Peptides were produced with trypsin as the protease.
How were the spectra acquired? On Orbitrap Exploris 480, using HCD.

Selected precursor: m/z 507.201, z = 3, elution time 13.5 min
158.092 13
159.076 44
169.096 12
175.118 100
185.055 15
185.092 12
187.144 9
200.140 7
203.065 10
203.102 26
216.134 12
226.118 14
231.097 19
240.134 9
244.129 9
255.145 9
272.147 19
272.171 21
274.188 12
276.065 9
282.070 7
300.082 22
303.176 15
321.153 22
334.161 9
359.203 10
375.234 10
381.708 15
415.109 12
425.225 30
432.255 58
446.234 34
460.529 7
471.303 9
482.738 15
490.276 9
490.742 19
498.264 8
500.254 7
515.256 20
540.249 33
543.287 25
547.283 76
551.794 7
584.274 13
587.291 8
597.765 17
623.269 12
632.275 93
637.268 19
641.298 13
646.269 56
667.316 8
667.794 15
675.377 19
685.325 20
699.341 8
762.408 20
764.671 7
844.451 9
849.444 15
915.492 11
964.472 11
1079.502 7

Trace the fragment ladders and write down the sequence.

Since the precursor at m/z 507.201 has charge 3+, its neutral mass is 1518.581 Da.

The y ions, taken from the C-terminus, build up from water plus a proton (19.018):
y1 175.118: +156.100 = R
y2 274.188: +99.070 = V
y3 375.234: +101.046 = T
y4 432.255: +57.021 = G
y5 547.283: +115.028 = D
y6 675.377: +128.094 = K
y7 762.408: +87.031 = S
y8 849.444: +87.036 = S
y9 964.472: +115.028 = D
y10 1079.502: +115.030 = D
How far from the last y ion to MH+? 440.09 = a gap that this step does not resolve

Partial sequence: <gap 440.09>DDSSKDGTVR.

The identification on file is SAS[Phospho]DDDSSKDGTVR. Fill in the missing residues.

- SAS[Phospho]D: calculated 440.094, observed 440.09
Calculated mass 1518.584 Da; observed 1518.581 Da.

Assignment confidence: very strong, 98%
Peaks accounted for: 175.118: y1+, 632.275: y12-H3PO4++, 547.283: y5+, 432.255: y4+, 159.076: b2+, 540.249: y10++, 425.225: y8++, 762.408: y7+, 675.377: y6+, 597.765: y11++, 849.444: y8+, 667.794: y13-H3PO4++, 185.055: int DS-H2O, 381.708: y7++, 482.738: y9++, 158.092: y1-NH3+, 216.134: int SK, 274.188: y2+, 964.472: y9+, 375.234: y3+, 203.065: int DS, 244.129: int KD, 1079.502: y10+